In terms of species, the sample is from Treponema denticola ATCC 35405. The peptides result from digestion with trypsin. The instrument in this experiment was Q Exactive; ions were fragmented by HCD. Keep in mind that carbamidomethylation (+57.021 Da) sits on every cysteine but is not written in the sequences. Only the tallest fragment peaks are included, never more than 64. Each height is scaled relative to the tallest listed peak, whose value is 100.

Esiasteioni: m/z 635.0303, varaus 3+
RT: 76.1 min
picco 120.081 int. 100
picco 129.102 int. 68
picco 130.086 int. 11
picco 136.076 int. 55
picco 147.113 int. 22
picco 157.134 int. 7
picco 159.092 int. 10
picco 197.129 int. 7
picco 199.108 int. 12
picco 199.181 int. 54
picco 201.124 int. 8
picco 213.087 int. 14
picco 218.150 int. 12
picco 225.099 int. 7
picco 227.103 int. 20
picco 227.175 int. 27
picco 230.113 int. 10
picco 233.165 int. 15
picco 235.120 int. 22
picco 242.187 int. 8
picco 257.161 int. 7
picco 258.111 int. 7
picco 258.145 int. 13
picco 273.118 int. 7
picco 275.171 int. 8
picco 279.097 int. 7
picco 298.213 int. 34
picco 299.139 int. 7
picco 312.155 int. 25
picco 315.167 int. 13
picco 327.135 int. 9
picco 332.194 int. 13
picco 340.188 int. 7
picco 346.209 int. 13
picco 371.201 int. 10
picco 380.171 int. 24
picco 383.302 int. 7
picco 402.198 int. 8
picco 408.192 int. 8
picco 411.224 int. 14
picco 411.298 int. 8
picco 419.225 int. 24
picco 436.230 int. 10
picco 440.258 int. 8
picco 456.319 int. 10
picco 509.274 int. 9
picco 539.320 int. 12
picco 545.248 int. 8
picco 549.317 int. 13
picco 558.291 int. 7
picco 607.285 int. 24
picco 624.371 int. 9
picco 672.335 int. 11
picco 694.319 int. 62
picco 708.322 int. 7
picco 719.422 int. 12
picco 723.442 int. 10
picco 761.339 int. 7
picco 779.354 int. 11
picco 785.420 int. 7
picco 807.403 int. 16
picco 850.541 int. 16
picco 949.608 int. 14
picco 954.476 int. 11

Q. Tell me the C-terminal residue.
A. Lysine, K.

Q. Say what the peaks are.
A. 147.113: y1, 218.150: y2, 332.194: y3, 419.225: y4, 607.285: y6, 694.319: y7, 807.403: y8, 954.476: y9, 227.175: b2, 298.213: b3, 411.298: b4, 850.541: b8, 949.608: b9, 129.102: y1-H2O, 130.086: y1-NH3, 201.124: y2-NH3, 315.167: y3-NH3, 402.198: y4-NH3, 199.181: a2, 383.302: a4, 213.087: int(PD), 242.187: int(LK), 258.145: int(ISG), 273.118: int(SNA), 312.155: int(PDV), 411.224: int(PDVV), 558.291: int(PDVVF), 120.081: imm F

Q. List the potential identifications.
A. LIALKPDVVFISGMSNAK
Reliability: secure, 99%
Close rivals: none

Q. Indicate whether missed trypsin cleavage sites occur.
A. The peptide contains none.

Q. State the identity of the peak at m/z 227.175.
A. The ion b2 accounts for m/z 227.175: the first 2 residues (LI), charge 1+.

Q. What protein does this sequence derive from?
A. Iron compound ABC transporter, periplasmic iron compound-binding protein, putative (TDE_2234, Q73KI4), residues 104 to 121.